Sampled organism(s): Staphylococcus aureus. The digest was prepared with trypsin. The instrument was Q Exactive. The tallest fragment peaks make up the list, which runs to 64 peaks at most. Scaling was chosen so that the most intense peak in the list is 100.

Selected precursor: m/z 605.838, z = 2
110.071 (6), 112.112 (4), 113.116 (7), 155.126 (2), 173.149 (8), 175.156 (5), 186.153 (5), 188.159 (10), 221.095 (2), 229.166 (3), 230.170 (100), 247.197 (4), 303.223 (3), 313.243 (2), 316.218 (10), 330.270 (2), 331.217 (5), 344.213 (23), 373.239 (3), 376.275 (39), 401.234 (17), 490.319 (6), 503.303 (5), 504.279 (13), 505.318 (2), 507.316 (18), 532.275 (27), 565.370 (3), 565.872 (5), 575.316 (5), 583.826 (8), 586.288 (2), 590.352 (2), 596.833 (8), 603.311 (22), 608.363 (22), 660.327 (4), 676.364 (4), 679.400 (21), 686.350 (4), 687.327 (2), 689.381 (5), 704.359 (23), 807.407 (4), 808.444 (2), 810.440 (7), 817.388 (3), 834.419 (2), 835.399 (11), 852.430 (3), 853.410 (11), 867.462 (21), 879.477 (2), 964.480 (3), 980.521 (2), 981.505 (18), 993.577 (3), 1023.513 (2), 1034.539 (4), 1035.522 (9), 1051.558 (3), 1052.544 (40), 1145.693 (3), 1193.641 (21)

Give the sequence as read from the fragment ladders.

The precursor's neutral mass is 1209.661 Da, given m/z 605.838 and charge 2+.

Beginning at water plus a proton (19.018), read the y ions from the C-terminus:
y1 376.275: +357.257 = K(+229.16)
y2 507.316: +131.041 = M
y3 608.363: +101.047 = T
y4 679.400: +71.037 = A
y5 810.440: +131.040 = M
y6 867.462: +57.022 = G
End of the y ladder to MH+: 343.21 = N with the terminal +229.16

b series from the N-terminal end, starting value H+ (1.007):
b1 344.213: +343.206 = N with the terminal +229.16
b2 401.234: +57.021 = G
b3 532.275: +131.041 = M
b4 603.311: +71.036 = A
b5 704.359: +101.048 = T
b6 835.399: +131.040 = M
How far from the last b ion to MH+ minus water? 357.26 = K(+229.16)

(+229.16)-NGMATMK(+229.16) matches; calculated mass 1209.662 Da.

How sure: confident
Matched peaks:
230.170  tag ion
376.275  y1
532.275  b3
704.359  b5
344.213  b1
603.311  b4
608.363  y3
867.462  y6
679.400  y4
507.316  y2
401.234  b2
504.279  a3
835.399  b6
316.218  a1
596.833  prec-H2O++
810.440  y5
575.316  a4
807.407  a6
686.350  b5-H2O
676.364  a5
373.239  a2
817.388  b6-H2O
687.327  b5-NH3
590.352  y3-H2O
586.288  b4-NH3